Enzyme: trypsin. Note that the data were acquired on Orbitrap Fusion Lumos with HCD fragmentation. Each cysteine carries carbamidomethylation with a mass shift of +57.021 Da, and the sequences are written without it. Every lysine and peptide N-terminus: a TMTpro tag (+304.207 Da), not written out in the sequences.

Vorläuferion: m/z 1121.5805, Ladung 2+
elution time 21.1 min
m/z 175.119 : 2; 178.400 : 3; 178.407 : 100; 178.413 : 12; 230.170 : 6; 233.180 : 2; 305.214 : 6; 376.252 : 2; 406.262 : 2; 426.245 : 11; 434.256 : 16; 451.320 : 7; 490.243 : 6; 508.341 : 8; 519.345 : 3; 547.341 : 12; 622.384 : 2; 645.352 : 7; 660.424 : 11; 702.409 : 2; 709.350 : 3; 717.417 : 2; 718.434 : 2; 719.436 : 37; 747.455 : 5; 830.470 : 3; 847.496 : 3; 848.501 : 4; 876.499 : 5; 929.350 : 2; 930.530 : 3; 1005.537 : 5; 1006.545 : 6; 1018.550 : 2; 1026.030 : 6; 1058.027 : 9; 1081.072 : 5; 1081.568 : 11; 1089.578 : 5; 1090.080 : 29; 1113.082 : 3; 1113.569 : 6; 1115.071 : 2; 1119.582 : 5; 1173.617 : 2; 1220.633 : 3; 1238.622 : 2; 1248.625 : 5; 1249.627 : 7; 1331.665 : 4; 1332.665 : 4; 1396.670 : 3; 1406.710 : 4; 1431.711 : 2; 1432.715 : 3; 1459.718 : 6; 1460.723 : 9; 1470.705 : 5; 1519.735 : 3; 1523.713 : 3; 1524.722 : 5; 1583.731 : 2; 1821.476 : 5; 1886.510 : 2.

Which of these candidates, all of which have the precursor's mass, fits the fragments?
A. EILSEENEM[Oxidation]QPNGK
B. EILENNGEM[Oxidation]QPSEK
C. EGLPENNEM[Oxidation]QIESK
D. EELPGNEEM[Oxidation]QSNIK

A, sequence EILSEENEM[Oxidation]QPNGK. b and y ion matches: 14 for A, 4 for B, 3 for C and 3 for D.

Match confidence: 99%
Matched peaks:
  305.214 tag ion
  406.262 a1+
  434.256 b1+
  451.320 y1+
  508.341 y2+
  519.345 a2+
  547.341 b2+
  622.384 y3+
  660.424 b3+
  702.409 y4-NH3+
  719.436 y4+
  747.455 b4+
  830.470 y5-NH3+
  847.496 y5+
  848.501 a5+
  876.499 b5+
  930.530 y6-CH4SO+
  1005.537 b6+
  1089.578 prec-CH4SO++
  1119.582 b7+
  1173.617 y8-CH4SO+
  1220.633 a8+
  1248.625 b8+
  1249.627 b8+ isotope
  1331.665 b9-CH4SO+
  1332.665 b9-CH4SO+ isotope
  1459.718 b10-CH4SO+
  1460.723 b10-CH4SO+ isotope
  1523.713 b10+